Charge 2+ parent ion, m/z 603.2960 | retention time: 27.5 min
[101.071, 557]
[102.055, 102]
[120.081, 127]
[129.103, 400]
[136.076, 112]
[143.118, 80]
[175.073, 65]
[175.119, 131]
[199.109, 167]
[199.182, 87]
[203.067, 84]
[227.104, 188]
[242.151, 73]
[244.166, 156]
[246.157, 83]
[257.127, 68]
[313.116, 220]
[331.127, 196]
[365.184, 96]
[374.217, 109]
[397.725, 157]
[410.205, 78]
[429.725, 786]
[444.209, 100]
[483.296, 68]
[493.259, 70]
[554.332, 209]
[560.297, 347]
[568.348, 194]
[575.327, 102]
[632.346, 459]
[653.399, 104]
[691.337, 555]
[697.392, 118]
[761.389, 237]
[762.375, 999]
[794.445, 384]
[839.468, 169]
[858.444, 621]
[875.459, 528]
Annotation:
immonium Q	101.07
a2	175.07
y1	175.12
b2	203.07
int QL	242.15
y2	246.16
b3-H2O	313.12
b3	331.13
y3	374.22
y7-NH3^2+	429.73
b4	444.21
y4	560.30
y5	691.34
y6	762.38
y7	875.46
Peptide candidates:
* DSQLAMWQAR | confident
Mods: none
Molecular formula: C51H80N16O16S
Calculated mass: 1204.5659 Da
Precursor error: +9.6 ppm
Matched intensity: 51%
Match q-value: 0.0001
Neutral mass: 1204.577 Da
Another precursor seems to contribute: IIQQAVEGLPEGPIM(+15.99)AK, 3+, precursor 604.00. Ions: y3 365.18, b4 483.30, b5 554.33, y5 575.33, y6 632.35, b6 653.40, y7 761.39, b8 839.47, y8 858.44

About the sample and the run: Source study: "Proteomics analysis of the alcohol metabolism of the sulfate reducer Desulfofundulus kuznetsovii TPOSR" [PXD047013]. Sample organism: Desulfofundulus sp. TPOSR. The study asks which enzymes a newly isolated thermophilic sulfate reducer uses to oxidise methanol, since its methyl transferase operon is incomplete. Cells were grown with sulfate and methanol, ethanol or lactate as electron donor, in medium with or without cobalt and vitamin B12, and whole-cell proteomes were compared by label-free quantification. The digestion used trypsin. Spectra were recorded on Orbitrap Exploris 480 using HCD fragmentation.